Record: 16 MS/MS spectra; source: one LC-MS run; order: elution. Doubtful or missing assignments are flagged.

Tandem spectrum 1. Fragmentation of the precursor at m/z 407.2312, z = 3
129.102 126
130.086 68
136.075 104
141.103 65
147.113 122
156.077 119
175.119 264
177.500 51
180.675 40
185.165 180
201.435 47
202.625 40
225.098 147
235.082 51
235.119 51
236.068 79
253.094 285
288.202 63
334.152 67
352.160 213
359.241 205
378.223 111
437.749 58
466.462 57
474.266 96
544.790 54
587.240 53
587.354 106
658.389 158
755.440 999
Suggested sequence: IVDHPALDAIR
ID confidence: 0.99
Next best: n/a
Peaks accounted for: y1+ (175.119) | a2+ (185.165) | int DH-CO (225.098) | int HP (235.119) | int DH (253.094) | y2+ (288.202) | int VDH (352.160) | y3+ (359.241) | y7++ (378.223) | y8-H2O++ (437.749) | y4+ (474.266) | y10-H2O++ (544.790) | y5+ (587.354) | y6+ (658.389) | y7+ (755.440)

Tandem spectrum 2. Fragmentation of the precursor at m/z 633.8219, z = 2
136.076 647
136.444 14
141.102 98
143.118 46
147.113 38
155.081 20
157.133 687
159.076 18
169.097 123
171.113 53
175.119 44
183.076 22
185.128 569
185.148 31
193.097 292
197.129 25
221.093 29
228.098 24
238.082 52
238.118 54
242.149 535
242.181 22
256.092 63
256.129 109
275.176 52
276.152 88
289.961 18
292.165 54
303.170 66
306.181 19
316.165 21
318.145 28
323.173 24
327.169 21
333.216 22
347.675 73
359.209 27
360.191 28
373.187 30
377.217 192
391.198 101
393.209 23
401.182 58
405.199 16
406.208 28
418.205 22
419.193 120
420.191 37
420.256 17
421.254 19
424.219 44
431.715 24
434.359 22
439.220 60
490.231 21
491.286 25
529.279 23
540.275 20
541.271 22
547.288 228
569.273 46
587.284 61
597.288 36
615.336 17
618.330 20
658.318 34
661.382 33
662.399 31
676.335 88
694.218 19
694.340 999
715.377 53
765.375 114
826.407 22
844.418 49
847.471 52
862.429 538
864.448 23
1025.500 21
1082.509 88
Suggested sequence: ALGYPAPGTYKE
ID confidence: 0.99
Next best: n/a
Peaks accounted for: immonium Y (136.076) | int PA-CO (141.102) | int LG-CO (143.118) | int PG (155.081) | a2+ (157.133) | int GT (159.076) | int PA (169.097) | int LG (171.113) | b2+ (185.128) | int GY-CO (193.097) | int GY (221.093) | int PGT-H2O (238.118) | b3+ (242.149) | int PGT (256.129) | y2+ (276.152) | int YK (292.165) | int GYP (318.145) | int PAPG (323.173) | int APGT (327.169) | y6++ (347.675) | int TYK (393.209) | int PGTY (419.193) | int PAPGT (424.219) | y8++ (431.715) | y3+ (439.220) | y4+ (540.275) | int PGTYK (547.288) | int PAPGTY (587.284) | y5+ (597.288) | y6-H2O+ (676.335) | y6+ (694.340) | y7+ (765.375) | y8-H2O+ (844.418) | y8+ (862.429) | y9+ (1025.500) | y10+ (1082.509)

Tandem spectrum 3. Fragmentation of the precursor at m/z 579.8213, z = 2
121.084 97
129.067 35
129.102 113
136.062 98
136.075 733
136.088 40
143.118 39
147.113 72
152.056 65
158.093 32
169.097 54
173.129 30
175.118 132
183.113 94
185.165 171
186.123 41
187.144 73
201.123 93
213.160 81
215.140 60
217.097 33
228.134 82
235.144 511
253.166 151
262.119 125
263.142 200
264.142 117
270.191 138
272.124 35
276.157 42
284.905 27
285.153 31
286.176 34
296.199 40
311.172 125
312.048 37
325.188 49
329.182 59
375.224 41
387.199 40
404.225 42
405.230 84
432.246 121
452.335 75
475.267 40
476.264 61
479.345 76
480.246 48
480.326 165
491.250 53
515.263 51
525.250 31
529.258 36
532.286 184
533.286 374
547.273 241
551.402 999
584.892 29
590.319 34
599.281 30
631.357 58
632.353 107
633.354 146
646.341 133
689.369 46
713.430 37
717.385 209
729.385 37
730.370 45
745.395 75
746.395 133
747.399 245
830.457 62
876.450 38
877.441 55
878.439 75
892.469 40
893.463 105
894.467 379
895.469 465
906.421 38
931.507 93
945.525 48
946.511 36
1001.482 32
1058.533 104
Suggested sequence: GAVTLAVN(deam)GVEK
ID confidence: 0.90
Next best: n/a
Peaks accounted for: b2+ (129.067) | y1-H2O+ (129.102) | y1+ (147.113) | b3+ (228.134) | y2+ (276.157) | b4-H2O+ (311.172) | b4+ (329.182) | y3+ (375.224) | y4+ (432.246) | y5-H2O+ (529.258) | y5+ (547.273) | y6+ (646.341) | y7+ (717.385) | y8+ (830.457) | y9+ (931.507)

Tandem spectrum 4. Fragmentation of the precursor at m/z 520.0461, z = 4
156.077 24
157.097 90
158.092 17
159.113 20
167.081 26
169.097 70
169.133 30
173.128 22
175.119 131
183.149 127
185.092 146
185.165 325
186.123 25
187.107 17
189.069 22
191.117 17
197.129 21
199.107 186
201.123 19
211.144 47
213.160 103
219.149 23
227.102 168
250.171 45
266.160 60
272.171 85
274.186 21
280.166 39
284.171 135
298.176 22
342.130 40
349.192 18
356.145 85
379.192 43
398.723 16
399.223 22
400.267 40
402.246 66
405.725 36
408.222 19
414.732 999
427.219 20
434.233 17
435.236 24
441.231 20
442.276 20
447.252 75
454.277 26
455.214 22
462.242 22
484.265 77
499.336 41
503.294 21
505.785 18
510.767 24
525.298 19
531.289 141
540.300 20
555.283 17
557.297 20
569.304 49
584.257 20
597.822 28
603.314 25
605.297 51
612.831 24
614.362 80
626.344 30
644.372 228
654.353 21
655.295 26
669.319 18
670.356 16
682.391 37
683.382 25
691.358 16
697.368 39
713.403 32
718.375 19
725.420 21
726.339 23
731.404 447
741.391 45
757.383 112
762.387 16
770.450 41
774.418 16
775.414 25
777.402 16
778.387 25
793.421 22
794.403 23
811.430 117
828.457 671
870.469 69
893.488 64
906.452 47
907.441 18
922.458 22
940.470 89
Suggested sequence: K(cam)PLETVKPEDLGVDVKPR
ID confidence: 0.35
Next best: n/a
Peaks accounted for: y1-NH3+ (158.092) | y1+ (175.119) | y4++ (250.171) | y2+ (272.171) | y3+ (400.267) | y8++ (442.276) | y4+ (499.336) | b4+ (525.298) | b9++ (540.300) | b10++ (597.822) | y11++ (612.831) | y5+ (614.362) | b5+ (626.344) | b11++ (654.353) | b6+ (725.420) | y7+ (770.450)

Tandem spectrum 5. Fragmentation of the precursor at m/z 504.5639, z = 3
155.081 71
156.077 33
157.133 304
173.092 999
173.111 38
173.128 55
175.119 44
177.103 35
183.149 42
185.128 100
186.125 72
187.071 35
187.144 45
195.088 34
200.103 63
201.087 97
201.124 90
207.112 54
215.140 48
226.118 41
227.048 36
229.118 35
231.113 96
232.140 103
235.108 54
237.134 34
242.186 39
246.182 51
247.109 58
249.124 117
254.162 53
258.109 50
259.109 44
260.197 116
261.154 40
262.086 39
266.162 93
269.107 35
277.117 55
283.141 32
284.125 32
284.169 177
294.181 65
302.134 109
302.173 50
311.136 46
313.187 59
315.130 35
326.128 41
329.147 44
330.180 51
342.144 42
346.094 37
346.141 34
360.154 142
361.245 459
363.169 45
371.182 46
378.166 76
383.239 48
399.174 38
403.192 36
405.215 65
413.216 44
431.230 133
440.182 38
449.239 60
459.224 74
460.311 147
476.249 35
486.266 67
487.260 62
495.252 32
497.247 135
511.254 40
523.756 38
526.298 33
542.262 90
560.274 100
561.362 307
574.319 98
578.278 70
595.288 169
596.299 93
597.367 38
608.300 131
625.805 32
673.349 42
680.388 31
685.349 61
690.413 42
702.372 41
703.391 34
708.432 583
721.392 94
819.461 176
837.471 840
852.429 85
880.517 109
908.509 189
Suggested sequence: TC(cam)GFGHMLGEQFK
ID confidence: 0.90
Next best: n/a
Peaks accounted for: b2+ (262.086) | y2+ (294.181) | y3-NH3+ (405.215) | y8++ (495.252) | y9++ (523.756) | y5+ (608.300) | y11++ (625.805) | y6-H2O+ (703.391) | y6+ (721.392) | y7+ (852.429)

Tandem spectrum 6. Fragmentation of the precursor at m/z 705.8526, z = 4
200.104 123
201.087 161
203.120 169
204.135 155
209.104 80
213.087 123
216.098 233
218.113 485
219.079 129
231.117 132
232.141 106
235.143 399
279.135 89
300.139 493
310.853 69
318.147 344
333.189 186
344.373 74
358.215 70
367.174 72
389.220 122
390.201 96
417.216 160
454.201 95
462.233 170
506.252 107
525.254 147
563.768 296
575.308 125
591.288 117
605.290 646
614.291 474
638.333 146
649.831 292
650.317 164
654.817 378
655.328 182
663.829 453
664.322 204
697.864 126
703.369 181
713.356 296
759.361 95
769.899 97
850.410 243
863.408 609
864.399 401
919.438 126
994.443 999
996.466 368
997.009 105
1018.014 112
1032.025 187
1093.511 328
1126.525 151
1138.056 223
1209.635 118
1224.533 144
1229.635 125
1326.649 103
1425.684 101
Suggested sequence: YVDGRPHSVDTVVLSTQHAPDISQAQ
ID confidence: 0.90
Next best: n/a
Peaks accounted for: y2-H2O+ (200.104) | y2-NH3+ (201.087) | y2+ (218.113) | a2+ (235.143) | int TQH (367.174) | int STQH (454.201) | b9++ (506.252) | b10++ (563.768) | b5+ (591.288) | b11-H2O++ (605.290) | b11++ (614.291) | b12-H2O++ (654.817) | b12++ (663.829) | b13++ (713.356) | b14++ (769.899) | b19++ (1032.025) | b10+ (1126.525) | b21++ (1138.056) | b12+ (1326.649)

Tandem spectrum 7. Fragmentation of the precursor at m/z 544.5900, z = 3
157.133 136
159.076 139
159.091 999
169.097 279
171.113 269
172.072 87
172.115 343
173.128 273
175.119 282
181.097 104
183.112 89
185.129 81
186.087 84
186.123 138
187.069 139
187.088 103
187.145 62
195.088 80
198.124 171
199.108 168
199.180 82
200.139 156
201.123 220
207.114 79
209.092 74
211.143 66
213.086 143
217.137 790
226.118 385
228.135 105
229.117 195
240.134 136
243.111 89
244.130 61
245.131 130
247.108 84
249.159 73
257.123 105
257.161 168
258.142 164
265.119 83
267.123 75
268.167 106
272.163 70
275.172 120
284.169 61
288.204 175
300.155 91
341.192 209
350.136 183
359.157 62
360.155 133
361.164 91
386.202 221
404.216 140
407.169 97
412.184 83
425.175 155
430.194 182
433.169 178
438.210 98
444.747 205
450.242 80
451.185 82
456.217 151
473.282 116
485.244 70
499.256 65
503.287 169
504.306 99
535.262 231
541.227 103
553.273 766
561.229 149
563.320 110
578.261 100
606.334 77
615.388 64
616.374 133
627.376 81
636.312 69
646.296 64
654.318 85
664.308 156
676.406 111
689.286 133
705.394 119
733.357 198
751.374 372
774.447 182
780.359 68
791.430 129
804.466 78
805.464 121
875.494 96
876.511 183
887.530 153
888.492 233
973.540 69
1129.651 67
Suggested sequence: MIDAYTWPTPN(deam)GHK
ID confidence: 0.98
Next best: n/a
Peaks accounted for: immonium W (159.091) | a2+ (217.137) | b2+ (245.131) | y2+ (284.169) | int IDA (300.155) | y3+ (341.192) | int DAY (350.136) | b3+ (360.155) | int PN(deam)GH (407.169) | y4-H2O+ (438.210) | y4+ (456.217) | y5+ (553.273) | y6-H2O+ (636.312) | y6+ (654.318) | y7-H2O+ (733.357) | y7+ (751.374)

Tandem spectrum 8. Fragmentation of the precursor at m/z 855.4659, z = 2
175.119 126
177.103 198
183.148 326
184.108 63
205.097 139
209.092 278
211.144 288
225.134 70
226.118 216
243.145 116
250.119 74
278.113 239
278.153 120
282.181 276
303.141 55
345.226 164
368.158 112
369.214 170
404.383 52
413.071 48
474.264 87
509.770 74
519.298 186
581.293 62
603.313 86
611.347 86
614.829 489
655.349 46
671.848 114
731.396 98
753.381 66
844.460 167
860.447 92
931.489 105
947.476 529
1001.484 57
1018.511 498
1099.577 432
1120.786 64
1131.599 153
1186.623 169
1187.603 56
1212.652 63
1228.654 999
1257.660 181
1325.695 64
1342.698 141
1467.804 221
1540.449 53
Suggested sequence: NKPLASPASPLDGALMK
ID confidence: 0.99
Next best: n/a
Peaks accounted for: b2-H2O+ (225.134) | b2-NH3+ (226.118) | b2+ (243.145) | y2+ (278.153) | int PLA (282.181) | int PLAS (369.214) | y5+ (519.298) | int PASPLD (581.293) | b6+ (611.347) | y8+ (844.460) | y9+ (931.489) | y11+ (1099.577) | y12+ (1186.623) | y13+ (1257.660) | y15+ (1467.804)

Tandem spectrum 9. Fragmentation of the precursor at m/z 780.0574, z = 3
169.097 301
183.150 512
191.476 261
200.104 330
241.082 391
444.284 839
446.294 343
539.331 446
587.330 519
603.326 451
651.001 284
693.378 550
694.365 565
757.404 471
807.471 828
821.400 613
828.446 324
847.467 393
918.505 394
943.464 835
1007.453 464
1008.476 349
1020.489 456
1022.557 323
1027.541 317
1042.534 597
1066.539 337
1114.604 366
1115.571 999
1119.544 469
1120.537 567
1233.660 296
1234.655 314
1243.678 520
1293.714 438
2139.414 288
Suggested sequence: GISN(deam)LHAPNDVIVDASMPAM(ox)IR
ID confidence: 0.35
Next best: GISNLHAPN(deam)DVIVDASM(ox)PAMIR (confidence 0.30); GISN(deam)LHAPNDVIVDASM(ox)PAMIR (confidence 0.20)
These differ only in where the modification sits.
Peaks accounted for under the best match: y5-CH4SO+ (539.331) | y5+ (603.326) | b7+ (694.365) | y7-CH4SO+ (757.404) | y7+ (821.400) | b19-H2O++ (943.464) | y9+ (1007.453) | b10+ (1020.489) | y10-CH4SO+ (1042.534) | b11+ (1119.544)

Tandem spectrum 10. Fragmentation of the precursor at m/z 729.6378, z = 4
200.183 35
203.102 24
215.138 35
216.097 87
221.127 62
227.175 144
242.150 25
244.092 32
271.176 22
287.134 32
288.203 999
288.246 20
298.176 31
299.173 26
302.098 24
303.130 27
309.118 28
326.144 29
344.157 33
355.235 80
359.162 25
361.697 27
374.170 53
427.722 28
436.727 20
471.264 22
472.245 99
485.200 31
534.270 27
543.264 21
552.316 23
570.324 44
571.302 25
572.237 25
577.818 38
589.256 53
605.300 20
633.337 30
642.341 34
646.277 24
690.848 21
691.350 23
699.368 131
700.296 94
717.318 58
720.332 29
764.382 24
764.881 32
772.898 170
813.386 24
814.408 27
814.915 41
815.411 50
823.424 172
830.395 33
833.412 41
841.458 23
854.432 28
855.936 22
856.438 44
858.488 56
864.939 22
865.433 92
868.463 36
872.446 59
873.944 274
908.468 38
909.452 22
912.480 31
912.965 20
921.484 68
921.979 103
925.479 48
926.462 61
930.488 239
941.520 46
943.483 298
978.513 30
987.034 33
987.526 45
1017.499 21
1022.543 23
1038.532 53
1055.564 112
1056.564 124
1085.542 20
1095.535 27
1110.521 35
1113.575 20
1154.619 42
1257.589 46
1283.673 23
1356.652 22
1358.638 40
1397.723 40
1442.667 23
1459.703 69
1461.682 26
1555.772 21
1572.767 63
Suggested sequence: LIQSQSTNAILTTVNEVNMKPVMDLR
ID confidence: 0.75
Next best: n/a
Peaks accounted for: int TT (203.102) | int LT (215.138) | int QS (216.097) | b2+ (227.175) | int IQ (242.150) | int NE (244.092) | y2-NH3+ (271.176) | int TNA (287.134) | y2+ (288.203) | int NAI (299.173) | int SQS (303.130) | int QSQ-H2O (326.144) | int QSQ (344.157) | b3+ (355.235) | int STNA (374.170) | y4+ (534.270) | b5-H2O+ (552.316) | b5+ (570.324) | y5+ (633.337) | y13-NH3++ (764.382) | y13-NH3++ isotope (764.881) | y13++ (772.898) | y14-H2O++ (814.408) | y14-NH3++ (814.915) | y14-NH3++ isotope (815.411) | y14++ (823.424) | y7-NH3+ (841.458) | y23+++ (854.432) | y7+ (858.488) | y15-H2O++ (864.939) | y15-NH3++ (865.433) | b8+ (872.446) | y15++ (873.944) | y16-H2O++ (921.484) | y16-NH3++ (921.979) | b9-H2O+ (925.479) | b9-NH3+ (926.462) | y16++ (930.488) | b9+ (943.483) | y17-NH3++ (978.513) | y17++ (987.034) | y17++ isotope (987.526) | y18++ (1022.543) | b10+ (1056.564)

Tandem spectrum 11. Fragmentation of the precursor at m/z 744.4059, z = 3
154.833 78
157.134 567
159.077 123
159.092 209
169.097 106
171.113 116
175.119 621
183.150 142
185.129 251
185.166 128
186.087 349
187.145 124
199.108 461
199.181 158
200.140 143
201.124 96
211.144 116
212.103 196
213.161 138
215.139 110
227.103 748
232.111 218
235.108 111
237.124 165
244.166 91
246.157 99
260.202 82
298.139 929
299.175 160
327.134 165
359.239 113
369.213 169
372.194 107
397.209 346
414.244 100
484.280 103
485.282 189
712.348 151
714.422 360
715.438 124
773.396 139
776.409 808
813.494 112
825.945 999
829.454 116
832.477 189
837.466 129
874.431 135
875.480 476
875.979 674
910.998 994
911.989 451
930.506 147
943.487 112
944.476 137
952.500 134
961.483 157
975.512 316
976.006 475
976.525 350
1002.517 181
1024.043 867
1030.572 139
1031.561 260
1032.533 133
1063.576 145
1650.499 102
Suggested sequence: no peptide assigned

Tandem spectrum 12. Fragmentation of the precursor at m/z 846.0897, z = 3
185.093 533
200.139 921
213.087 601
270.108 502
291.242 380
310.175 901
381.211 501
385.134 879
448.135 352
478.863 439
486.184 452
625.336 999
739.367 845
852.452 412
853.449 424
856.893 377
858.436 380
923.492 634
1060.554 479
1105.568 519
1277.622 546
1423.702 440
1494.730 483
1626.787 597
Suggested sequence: AKPDGN(deam)TLLMAFDTHAINPFAYK
ID confidence: 0.90
Next best: n/a
Peaks accounted for: int PD-CO (185.093) | b2+ (200.139) | int PD (213.087) | int PDG (270.108) | y2+ (310.175) | y3+ (381.211) | int PDGN(deam) (385.134) | int PDGN(deam)T (486.184) | y5+ (625.336) | y6+ (739.367) | y7+ (852.452) | y7+ isotope (853.449) | y8+ (923.492) | y9+ (1060.554) | y12+ (1423.702) | y13+ (1494.730)

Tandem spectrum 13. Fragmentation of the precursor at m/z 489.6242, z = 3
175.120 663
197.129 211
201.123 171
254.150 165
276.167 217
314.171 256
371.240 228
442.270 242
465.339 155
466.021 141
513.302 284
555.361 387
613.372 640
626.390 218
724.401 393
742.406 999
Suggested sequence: AKLEALVEELIT(-h2o)R
ID confidence: 0.55
Next best: AKLEALVEE(-h2o)LITR (confidence 0.20)
These differ only in where the modification sits.
Peaks accounted for under the best match: y1+ (175.120) | int IT(-h2o) (197.129) | int LEA (314.171) | y3+ (371.240) | b4+ (442.270) | b5+ (513.302) | y5+ (613.372) | b6+ (626.390) | y6-H2O+ (724.401) | y6+ (742.406)

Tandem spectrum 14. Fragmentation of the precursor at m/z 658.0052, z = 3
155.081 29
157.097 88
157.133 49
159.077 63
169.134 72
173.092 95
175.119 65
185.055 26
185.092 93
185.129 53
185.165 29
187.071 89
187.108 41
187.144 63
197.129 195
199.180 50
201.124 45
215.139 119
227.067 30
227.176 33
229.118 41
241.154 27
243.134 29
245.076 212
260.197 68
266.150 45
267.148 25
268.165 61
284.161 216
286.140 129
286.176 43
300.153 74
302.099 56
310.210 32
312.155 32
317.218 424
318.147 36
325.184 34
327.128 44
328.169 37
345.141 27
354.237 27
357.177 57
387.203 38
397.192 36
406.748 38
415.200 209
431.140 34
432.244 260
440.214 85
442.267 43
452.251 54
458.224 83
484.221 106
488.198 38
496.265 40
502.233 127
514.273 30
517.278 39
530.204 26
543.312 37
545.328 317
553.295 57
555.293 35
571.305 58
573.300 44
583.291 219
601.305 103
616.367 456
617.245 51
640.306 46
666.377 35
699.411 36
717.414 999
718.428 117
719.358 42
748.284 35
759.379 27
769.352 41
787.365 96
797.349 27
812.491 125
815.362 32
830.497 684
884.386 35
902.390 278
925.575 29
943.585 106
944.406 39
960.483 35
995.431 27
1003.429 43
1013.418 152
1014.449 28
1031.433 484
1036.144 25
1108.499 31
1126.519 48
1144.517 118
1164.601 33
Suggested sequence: unidentified

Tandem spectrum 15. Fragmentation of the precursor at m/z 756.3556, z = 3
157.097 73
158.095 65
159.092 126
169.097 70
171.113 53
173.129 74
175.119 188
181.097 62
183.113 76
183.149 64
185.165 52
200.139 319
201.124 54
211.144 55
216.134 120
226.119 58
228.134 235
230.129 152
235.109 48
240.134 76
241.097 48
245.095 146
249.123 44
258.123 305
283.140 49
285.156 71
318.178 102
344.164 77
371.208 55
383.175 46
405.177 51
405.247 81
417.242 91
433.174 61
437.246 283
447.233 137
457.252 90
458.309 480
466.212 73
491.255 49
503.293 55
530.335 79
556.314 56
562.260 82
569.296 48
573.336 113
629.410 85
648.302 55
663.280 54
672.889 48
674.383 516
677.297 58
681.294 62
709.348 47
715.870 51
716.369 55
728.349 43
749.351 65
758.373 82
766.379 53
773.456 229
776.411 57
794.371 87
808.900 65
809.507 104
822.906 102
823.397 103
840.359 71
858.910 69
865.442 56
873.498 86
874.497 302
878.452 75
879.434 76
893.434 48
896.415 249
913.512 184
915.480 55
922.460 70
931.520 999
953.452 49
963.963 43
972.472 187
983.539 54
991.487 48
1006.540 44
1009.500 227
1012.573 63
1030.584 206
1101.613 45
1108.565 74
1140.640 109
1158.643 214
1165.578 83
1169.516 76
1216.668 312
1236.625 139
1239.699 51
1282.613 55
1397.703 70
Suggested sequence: WALPGPMTMIDTLYDN(deam)HYK
ID confidence: 0.90
Next best: n/a
Peaks accounted for: immonium W (159.092) | a2+ (230.129) | b2+ (258.123) | b3+ (371.208) | y3+ (447.233) | y4+ (562.260) | y5+ (677.297) | y6+ (840.359) | y7+ (953.452) | y9+ (1169.516) | y10+ (1282.613)

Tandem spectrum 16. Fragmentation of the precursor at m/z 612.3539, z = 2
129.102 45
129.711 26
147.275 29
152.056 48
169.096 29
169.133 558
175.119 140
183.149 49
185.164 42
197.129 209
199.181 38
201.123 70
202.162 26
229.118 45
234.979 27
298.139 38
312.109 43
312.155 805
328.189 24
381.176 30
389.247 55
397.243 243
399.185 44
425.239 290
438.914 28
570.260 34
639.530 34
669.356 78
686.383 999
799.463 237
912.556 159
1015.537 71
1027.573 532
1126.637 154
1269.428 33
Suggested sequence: PVDIIPAETIR
ID confidence: 0.99
Next best: n/a
Peaks accounted for: int PA (169.096) | a2+ (169.133) | y1+ (175.119) | b2+ (197.129) | int DI-CO (201.123) | int DI (229.118) | int PAE (298.139) | b3+ (312.155) | int VDI (328.189) | y3+ (389.247) | a4+ (397.243) | int PAET (399.185) | b4+ (425.239) | y6-NH3+ (669.356) | y6+ (686.383) | y7+ (799.463) | y8+ (912.556) | y9+ (1027.573) | y10+ (1126.637)

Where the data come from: The sample was prepared from Cupriavidus metallidurans CH34. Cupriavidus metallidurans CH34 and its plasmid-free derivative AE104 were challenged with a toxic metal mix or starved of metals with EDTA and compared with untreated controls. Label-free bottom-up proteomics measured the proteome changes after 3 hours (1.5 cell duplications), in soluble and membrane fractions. Experimental condition: medium: Tris-buffered mineral salt medium with sodium gluconate. Proteolysis was carried out with trypsin. Mass spectrometer Orbitrap Exploris 480, fragmentation HCD.